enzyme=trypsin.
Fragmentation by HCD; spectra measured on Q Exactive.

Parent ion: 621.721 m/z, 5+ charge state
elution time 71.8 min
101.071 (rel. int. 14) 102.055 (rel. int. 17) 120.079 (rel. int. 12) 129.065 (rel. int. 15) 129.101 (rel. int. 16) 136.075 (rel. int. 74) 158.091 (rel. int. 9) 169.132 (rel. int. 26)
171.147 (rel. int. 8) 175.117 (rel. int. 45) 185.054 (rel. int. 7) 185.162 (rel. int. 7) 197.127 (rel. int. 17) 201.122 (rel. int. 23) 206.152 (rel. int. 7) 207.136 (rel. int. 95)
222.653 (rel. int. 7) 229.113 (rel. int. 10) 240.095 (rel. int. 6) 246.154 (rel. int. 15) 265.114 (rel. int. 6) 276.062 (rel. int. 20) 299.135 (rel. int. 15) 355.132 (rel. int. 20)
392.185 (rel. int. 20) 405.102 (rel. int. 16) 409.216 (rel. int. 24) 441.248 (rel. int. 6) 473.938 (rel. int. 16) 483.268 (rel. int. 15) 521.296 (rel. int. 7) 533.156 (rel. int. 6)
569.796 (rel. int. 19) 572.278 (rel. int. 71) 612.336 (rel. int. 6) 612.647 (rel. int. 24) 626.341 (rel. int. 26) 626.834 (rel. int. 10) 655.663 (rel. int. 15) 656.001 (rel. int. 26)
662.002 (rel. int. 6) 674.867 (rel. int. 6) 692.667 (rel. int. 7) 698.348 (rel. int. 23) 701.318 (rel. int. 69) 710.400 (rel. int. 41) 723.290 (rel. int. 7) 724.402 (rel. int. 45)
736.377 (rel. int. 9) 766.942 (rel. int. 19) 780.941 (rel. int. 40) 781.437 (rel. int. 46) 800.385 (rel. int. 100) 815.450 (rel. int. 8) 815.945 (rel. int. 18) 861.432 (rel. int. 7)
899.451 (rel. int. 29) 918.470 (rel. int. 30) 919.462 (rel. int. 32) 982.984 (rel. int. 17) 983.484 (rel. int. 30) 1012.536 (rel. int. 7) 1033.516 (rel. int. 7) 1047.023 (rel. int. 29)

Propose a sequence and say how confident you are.
LDREPNRKEIPVIC(cam)DEQLVVEYYAR [99%]

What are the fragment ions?
175.117: y_1
246.154: y_2
409.216: y_3
572.278: y_4
701.318: y_5
800.385: y_6
899.451: y_7
1012.536: y_8
229.113: b_2
569.796: b_9++
626.341: b_10++
674.867: b_11++
724.402: b_12++
483.268: b_12+++
780.941: b_13++
918.470: b_15++
612.647: b_15+++
982.984: b_16++
655.663: b_16+++
1047.023: b_17++
698.348: b_17+++
158.091: y_1-NH3
392.185: y_3-NH3
201.122: a_2
169.132: internal-PV-CO
197.127: internal-PV
276.062: internal-C(cam)D
405.102: internal-C(cam)DE
101.071: imm Q
102.055: imm E
136.075: imm Y
656.001: b_16+++ 13C
781.437: b_13++ 13C
983.484: b_16++ 13C